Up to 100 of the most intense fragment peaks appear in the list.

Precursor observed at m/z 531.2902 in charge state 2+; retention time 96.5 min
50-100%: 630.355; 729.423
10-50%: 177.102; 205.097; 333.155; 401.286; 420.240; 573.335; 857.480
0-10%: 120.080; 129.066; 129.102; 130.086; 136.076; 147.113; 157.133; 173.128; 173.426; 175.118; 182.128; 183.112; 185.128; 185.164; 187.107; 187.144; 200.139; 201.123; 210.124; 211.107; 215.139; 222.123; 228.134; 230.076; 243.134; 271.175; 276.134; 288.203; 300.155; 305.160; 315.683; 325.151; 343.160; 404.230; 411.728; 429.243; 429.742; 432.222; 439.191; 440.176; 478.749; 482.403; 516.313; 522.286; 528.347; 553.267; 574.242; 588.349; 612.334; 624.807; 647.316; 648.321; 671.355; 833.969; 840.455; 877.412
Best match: GFQVGGDLLR (99%)
Modified residues: none | Calculated mass: 1060.5665 Da | Share of listed intensity explained: 83% | Cleavages seen: 8 of 9 | Stretches of unproven order: G1-F2
Peak labels: imm. F 120.08; y_1 175.12; a_2 177.10; int(QV-CO) 200.14; b_2 205.10; int(QV) 228.13; int(GGD) 230.08; y_2-NH3 271.18; int(FQ) 276.13; y_2 288.20; a_3 305.16; y_6++ 315.68; b_3 333.16; int(GGDL) 343.16; y_3 401.29; a_4 404.23; y_8-H2O++ 420.24; y_8++ 429.24; y_8++ isotope 429.74; b_4 432.22; y_4 516.31; p-H2O++ 522.29; y_5 573.34; y_6 630.36; y_7 729.42; y_8-NH3 840.46; y_8 857.48

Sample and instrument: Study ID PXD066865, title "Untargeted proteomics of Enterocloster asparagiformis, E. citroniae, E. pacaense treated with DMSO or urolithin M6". The sample: material: cell lysate; treatment: vehicle (DMSO); time: 4 h. Protease for the digest: trypsin. Acquisition instrument: Orbitrap Fusion.